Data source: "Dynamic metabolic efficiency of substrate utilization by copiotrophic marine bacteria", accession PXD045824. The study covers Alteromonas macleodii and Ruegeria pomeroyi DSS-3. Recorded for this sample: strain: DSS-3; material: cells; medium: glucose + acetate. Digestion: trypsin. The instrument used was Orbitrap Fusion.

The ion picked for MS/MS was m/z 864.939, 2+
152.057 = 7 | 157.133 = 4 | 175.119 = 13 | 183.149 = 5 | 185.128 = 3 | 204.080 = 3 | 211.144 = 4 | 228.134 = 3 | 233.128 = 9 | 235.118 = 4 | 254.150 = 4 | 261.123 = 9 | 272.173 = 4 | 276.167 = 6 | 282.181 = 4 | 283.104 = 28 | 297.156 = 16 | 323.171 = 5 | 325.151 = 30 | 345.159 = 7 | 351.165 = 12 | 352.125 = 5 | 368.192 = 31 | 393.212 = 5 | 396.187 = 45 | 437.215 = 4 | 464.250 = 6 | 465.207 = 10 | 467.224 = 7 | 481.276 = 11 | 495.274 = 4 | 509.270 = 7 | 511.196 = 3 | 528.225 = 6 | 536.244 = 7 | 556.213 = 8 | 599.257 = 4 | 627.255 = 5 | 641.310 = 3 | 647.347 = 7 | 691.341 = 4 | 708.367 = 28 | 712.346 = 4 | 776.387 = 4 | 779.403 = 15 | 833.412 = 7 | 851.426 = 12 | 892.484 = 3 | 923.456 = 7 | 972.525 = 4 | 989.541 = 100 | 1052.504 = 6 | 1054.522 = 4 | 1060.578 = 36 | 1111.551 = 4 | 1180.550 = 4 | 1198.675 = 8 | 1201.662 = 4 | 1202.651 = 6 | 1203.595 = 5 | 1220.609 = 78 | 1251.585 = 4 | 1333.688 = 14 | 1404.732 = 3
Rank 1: N[-17.0265]GGIAIC[+57.0215]APIAPYATTR (likely, 70%) or another sequence or form (unlikely, 30%)
Precursor neutral mass: 1727.863 Da
Assignments:
152.057 = 7 = none | 157.133 = 4 = internal IA-CO | 175.119 = 13 = y1 | 183.149 = 5 = internal PI-CO | 185.128 = 3 = internal IA | 204.080 = 3 = none | 211.144 = 4 = internal PI | 228.134 = 3 = internal GGI | 233.128 = 9 = internal PY-CO | 235.118 = 4 = none | 254.150 = 4 = none | 261.123 = 9 = internal PY | 272.173 = 4 = none | 276.167 = 6 = y2 | 282.181 = 4 = internal API | 283.104 = 28 = none | 297.156 = 16 = a4 | 323.171 = 5 = none | 325.151 = 30 = b4 | 345.159 = 7 = internal AIC[+57.0215] | 351.165 = 12 = none | 352.125 = 5 = none | 368.192 = 31 = a5 | 393.212 = 5 = none | 396.187 = 45 = b5 | 437.215 = 4 = none | 464.250 = 6 = none | 465.207 = 10 = none | 467.224 = 7 = none | 481.276 = 11 = a6 | 495.274 = 4 = y9^2 | 509.270 = 7 = b6 | 511.196 = 3 = none | 528.225 = 6 = none | 536.244 = 7 = none | 556.213 = 8 = none | 599.257 = 4 = none | 627.255 = 5 = none | 641.310 = 3 = none | 647.347 = 7 = none | 691.341 = 4 = y6-NH3 | 708.367 = 28 = y6 | 712.346 = 4 = none | 776.387 = 4 = none | 779.403 = 15 = y7 | 833.412 = 7 = none | 851.426 = 12 = none | 892.484 = 3 = y8 | 923.456 = 7 = none | 972.525 = 4 = none | 989.541 = 100 = y9 | 1052.504 = 6 = none | 1054.522 = 4 = none | 1060.578 = 36 = y10 | 1111.551 = 4 = none | 1180.550 = 4 = none | 1198.675 = 8 = none | 1201.662 = 4 = none | 1202.651 = 6 = none | 1203.595 = 5 = none | 1220.609 = 78 = y11 | 1251.585 = 4 = none | 1333.688 = 14 = y12 | 1404.732 = 3 = y13